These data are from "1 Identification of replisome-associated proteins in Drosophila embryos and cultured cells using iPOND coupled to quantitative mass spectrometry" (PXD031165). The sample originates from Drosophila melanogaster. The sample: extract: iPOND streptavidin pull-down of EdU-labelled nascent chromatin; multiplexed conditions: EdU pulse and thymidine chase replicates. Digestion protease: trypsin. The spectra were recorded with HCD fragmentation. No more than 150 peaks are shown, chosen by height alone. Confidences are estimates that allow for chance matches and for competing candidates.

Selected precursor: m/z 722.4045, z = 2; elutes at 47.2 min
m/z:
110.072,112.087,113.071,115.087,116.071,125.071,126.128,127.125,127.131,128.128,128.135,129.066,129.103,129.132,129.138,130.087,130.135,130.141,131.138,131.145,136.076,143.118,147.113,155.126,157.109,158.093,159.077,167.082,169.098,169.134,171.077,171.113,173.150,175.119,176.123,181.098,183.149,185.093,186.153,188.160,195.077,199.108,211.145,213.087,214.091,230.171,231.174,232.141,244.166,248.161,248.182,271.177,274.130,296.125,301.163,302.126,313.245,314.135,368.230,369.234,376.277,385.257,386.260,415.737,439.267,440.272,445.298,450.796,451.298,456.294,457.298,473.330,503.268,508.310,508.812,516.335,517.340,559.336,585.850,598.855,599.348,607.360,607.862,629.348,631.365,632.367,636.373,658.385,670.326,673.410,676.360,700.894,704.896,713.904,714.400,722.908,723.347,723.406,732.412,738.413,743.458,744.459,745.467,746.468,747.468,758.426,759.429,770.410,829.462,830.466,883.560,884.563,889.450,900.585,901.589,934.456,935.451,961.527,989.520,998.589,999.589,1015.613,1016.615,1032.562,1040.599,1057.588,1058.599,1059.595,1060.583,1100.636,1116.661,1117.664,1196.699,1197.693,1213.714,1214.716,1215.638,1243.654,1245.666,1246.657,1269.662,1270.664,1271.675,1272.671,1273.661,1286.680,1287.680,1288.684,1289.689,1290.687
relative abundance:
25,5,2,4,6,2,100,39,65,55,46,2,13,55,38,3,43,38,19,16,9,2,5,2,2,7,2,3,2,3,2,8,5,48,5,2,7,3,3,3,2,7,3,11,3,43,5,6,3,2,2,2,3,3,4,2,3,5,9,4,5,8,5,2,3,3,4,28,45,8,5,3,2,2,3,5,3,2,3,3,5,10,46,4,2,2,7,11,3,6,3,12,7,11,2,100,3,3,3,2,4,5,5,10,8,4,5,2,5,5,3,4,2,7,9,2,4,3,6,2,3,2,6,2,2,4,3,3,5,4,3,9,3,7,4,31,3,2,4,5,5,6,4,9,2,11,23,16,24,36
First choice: [Acetyl]-STPTDSK[TMT6plex]APLR
How sure: 0.99
Lower-ranked matches: -
Calculated mass: 1442.7932 Da
Mass error: +0.9 ppm
Share of listed intensity explained: 50%
Cleavages seen: 7 of 10
Observed mass: 1442.794 Da
Fragment ions: 112.087 -> immonium R-NH3, 126.128 -> reporter ion, 127.125 -> reporter ion, 127.131 -> reporter ion, 128.128 -> reporter ion, 128.135 -> reporter ion, 129.132 -> reporter ion, 129.138 -> reporter ion, 130.135 -> reporter ion, 130.141 -> reporter ion, 131.138 -> reporter ion, 131.145 -> reporter ion, 157.109 -> y1-H2O, 158.093 -> y1-NH3, 175.119 -> y1, 176.123 -> y1+i, 213.087 -> b2-H2O, 214.091 -> b2-H2O+i, 230.171 -> whole tag, 231.174 -> whole tag+i, 271.177 -> y2-NH3, 296.125 -> internal PTD-H2O, 314.135 -> internal PTD, 368.230 -> y3-NH3, 369.234 -> y3-NH3+i, 385.257 -> y3, 439.267 -> y4-NH3, 450.796 -> y6^2, 456.294 -> y4, 457.298 -> y4+i, 508.310 -> y7^2, 508.812 -> y7^2+i, 516.335 -> internal SK[TMT6plex]A, 517.340 -> internal SK[TMT6plex]A+i, 607.360 -> y9^2, 631.365 -> internal DSK[TMT6plex]A, 758.426 -> internal PTDSK[TMT6plex], 829.462 -> internal PTDSK[TMT6plex]A, 830.466 -> internal PTDSK[TMT6plex]A+i, 883.560 -> y6-NH3, 900.585 -> y6, 998.589 -> y7-NH3, 1015.613 -> y7, 1116.661 -> y8, 1213.714 -> y9